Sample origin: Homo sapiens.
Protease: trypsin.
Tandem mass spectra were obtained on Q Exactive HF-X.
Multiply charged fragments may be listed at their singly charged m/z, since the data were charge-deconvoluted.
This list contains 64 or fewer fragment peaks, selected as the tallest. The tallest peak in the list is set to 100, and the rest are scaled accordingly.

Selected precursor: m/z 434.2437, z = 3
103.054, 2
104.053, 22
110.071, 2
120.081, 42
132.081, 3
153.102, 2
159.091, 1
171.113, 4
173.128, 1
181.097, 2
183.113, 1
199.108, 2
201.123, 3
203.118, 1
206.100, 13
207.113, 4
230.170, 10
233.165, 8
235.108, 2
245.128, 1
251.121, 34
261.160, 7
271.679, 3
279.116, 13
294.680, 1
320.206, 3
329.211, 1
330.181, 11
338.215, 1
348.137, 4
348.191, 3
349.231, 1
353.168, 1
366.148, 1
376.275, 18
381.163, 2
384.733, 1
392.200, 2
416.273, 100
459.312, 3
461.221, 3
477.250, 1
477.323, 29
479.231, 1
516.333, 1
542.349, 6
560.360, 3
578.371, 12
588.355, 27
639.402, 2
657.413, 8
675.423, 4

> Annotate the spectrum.
376.28 -> y1 +K(+229.16) | 477.32 -> y2 +T | 578.37 -> y3 +T | 675.42 -> y4 +P | 338.22 -> y4++ | 279.12 -> b2 +MF | 392.20 -> b3 +L | 479.23 -> b4 +S | 459.31 -> y2-H2O | 560.36 -> y3-H2O | 657.41 -> y4-H2O | 329.21 -> y4-H2O++ | 461.22 -> b4-H2O | 251.12 -> a2 | 171.11 -> PT-CO internal | 173.13 -> LS-CO internal | 181.10 -> PT-H2O internal | 183.11 -> LS-H2O internal | 199.11 -> PT internal | 201.12 -> LS internal | 207.11 -> SF-CO internal | 233.17 -> FL-CO internal | 235.11 -> SF internal | 245.13 -> FP internal | 261.16 -> FL internal | 330.18 -> FLS-H2O internal | 348.19 -> FLS internal | 104.05 -> immonium M | 120.08 -> immonium F | 230.17 -> whole tag

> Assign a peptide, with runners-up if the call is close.
MFLSFPTTK(+229.16)
Posterior probability: 99%